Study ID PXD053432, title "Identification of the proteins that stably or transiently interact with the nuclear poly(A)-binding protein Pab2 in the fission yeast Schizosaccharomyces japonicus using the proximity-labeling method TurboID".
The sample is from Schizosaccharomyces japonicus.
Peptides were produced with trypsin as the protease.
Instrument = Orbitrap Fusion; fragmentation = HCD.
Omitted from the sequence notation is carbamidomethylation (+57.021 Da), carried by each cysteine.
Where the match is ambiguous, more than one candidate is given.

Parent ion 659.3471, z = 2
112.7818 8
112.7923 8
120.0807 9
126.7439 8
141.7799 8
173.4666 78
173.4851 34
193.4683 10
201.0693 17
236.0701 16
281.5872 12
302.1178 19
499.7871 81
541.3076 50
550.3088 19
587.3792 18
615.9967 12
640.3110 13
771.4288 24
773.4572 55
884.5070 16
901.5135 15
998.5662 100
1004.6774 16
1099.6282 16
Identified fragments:
mz,ion
587.38,y5
773.46,y6 +W
901.51,y7 +Q
998.57,y8 +P
499.79,y8²⁺
1099.63,y9 +T
550.31,y9²⁺
541.31,y9-H2O²⁺
201.07,b2-H2O
302.12,b3-H2O
640.31,int PQWID
Best hit: MSTPQWIDIVK
Reliability: almost certain, 99%
Chemical formula: C60H96N14O17S
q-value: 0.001
Measured neutral mass: 1316.680 Da